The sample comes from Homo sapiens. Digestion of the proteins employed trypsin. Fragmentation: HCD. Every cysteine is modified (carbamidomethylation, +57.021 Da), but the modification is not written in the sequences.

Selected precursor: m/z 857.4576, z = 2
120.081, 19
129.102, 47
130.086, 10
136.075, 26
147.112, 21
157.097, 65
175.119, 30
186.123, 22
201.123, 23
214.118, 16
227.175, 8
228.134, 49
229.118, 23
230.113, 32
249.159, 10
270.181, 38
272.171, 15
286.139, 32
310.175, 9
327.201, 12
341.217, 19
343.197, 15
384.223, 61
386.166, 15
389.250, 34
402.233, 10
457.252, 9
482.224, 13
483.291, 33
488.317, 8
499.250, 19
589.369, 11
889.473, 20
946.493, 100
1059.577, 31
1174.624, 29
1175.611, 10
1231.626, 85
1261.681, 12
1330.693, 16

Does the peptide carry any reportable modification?
Reportable modification: yes; carbamylation on the N-terminus.

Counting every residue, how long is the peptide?
A total of 16 residues.

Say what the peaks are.
y1 at 175.119, y3 at 389.250, y4 at 488.317, y5 at 589.369, y8 at 889.473, y9 at 946.493, y10 at 1059.577, y12 at 1231.626, y13 at 1330.693, b1 at 157.097, b2 at 270.181, b3 at 384.223, b4 at 483.291, a1 at 129.102, int NV-CO at 186.123, int TV at 201.123, int NV at 214.118, int LN at 228.134, int DI at 229.118, int GDI at 286.139, int LNV at 327.201, int NVGD at 386.166

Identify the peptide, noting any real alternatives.
(carb)-ILNVGDIGGNETVTLR - very high

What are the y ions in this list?
y1, y3, y4, y5, y8, y9, y10, y12 and y13.

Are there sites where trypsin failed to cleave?
None were missed.